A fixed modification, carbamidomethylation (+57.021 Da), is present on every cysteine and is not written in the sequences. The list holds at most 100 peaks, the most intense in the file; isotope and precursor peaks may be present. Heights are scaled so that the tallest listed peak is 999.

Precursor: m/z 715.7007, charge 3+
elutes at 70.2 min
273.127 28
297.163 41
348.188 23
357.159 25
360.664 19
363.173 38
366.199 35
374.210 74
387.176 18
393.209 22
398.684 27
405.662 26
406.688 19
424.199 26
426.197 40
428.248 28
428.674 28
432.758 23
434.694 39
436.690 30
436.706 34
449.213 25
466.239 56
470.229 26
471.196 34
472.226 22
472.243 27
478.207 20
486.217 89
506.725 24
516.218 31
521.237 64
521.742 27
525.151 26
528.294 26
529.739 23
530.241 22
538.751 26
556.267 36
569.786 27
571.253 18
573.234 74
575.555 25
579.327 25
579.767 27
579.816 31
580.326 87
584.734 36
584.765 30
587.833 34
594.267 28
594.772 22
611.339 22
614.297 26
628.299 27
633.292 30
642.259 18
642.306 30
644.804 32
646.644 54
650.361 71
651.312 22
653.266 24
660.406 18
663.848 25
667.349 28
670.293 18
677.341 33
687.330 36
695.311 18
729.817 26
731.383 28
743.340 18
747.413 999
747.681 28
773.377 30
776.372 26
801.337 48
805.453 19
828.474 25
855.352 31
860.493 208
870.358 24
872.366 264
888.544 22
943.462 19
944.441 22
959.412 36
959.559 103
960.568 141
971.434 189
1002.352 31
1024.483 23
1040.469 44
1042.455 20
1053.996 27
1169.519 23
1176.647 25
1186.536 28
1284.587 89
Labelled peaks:
| m/z | ion |
|---|---|
| 747.413 | y6 |
| 872.366 | b8 |
| 860.493 | y7 |
| 971.434 | b9 |
| 959.559 | y8 |
| 486.217 | b9^2 |
| 374.210 | y6^2 |
| 573.234 | b5 |
| 650.361 | y5 |
| 466.239 | y3 |
| 801.337 | b7 |
| 1040.469 | b10-18 |
| 587.833 | y10^2 |
| 516.218 | internal TYHN |
| 855.352 | b8-17 |
| 584.765 | b11-18^2 |
| 436.690 | b8^2 |
| 1186.536 | b11 |
| 428.248 | internal SQVL |
| 614.297 | internal PMAVSQ |
| 449.213 | y3-17 |
| 579.327 | y4 |
| 653.266 | b6-17 |
| 529.739 | b10^2 |
| 1169.519 | b11-17 |
| 530.241 | b10^2 13C |
| 670.293 | b6 |
ID: GTYHNPMAVSQVLPALYQR 99%
Modified residues: none | Chemical formula: C96H149N27O27S | Calculated monoisotopic mass: 2144.0837 Da | Precursor mass error: -1.6 ppm | Bond coverage: 12 of 18 | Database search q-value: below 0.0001 | Order not shown by the fragments: G1-N5, Y17-R19

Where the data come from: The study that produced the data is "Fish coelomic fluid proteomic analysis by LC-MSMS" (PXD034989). Whole fluids stacked on NuPAGE gel and in-gel trypsin digested; HPLC fractions digested in solution. nanoLC on Aurora C18 column with 120 min (fluids) or 40 min (fractions) gradient, timsTOF Pro PASEF DDA. Proteolysis was carried out with trypsin. The mass spectrometer used for acquisition was timsTOF Pro.